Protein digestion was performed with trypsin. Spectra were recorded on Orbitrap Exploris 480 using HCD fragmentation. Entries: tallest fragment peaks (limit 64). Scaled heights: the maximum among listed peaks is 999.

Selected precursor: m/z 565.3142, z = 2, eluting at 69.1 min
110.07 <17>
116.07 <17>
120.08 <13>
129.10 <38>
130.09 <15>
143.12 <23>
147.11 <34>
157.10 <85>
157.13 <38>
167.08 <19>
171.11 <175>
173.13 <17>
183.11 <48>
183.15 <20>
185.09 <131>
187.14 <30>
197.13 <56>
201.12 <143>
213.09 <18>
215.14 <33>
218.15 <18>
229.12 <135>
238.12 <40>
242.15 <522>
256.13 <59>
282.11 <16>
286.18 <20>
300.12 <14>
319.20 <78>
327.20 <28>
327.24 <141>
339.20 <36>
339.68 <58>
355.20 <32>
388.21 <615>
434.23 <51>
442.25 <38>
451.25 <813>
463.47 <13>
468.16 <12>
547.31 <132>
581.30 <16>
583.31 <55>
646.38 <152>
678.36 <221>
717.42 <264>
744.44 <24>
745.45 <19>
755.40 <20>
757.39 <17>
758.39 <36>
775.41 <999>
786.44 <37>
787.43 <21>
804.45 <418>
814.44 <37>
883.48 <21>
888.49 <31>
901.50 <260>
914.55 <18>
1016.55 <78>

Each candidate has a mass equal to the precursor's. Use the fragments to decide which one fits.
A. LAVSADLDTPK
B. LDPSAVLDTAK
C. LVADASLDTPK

Best fit: B
Matches among the b and y ions: 2 for A, 12 for B and 2 for C.

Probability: 90%
Explained peaks: {"129.10": "y1-18", "130.09": "y1-17", "143.12": "int. AV-28", "147.11": "y1", "157.10": "int. PS-28", "167.08": "int. PS-18", "171.11": "int. AV", "185.09": "int. PS", "201.12": "a2", "213.09": "int. DP", "218.15": "y2", "229.12": "b2", "238.12": "int. PSA-18", "256.13": "int. PSA", "300.12": "int. DPS", "319.20": "y3", "355.20": "int. PSAV", "434.23": "y4", "442.25": "y9-18^2", "451.25": "y9^2", "547.31": "y5", "583.31": "b6", "646.38": "y6", "717.42": "y7", "786.44": "y8-18", "787.43": "y8-17", "804.45": "y8", "883.48": "y9-18", "901.50": "y9"}